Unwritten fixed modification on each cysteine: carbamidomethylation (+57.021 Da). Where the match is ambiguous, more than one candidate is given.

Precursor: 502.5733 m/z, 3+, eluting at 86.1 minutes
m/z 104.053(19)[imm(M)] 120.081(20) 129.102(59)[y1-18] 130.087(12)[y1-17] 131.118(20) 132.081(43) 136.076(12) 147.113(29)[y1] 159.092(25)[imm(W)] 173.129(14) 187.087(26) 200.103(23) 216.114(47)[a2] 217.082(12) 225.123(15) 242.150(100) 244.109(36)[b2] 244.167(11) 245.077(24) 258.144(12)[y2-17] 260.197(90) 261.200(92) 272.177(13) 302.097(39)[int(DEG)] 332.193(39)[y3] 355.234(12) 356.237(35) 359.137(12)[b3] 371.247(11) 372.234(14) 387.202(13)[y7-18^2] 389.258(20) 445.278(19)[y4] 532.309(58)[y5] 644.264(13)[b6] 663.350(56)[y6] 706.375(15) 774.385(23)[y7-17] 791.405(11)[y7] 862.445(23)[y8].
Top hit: GWDEGVAQMSLGQK [confident]
PTMs: none | Chemical formula: C64H100N18O22S | Monoisotopic mass: 1504.6980 Da | Error: +0.0 ppm | Share of listed intensity explained: 47% | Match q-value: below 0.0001 | Protein match: peptidylprolyl isomerase (NEMVEDRAFT_v1g137650, A7SY88) | Observed mass: 1504.698 Da

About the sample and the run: The sample originates from Nematostella vectensis. Proteolysis: trypsin. Instrument: Q Exactive (fragmentation by HCD).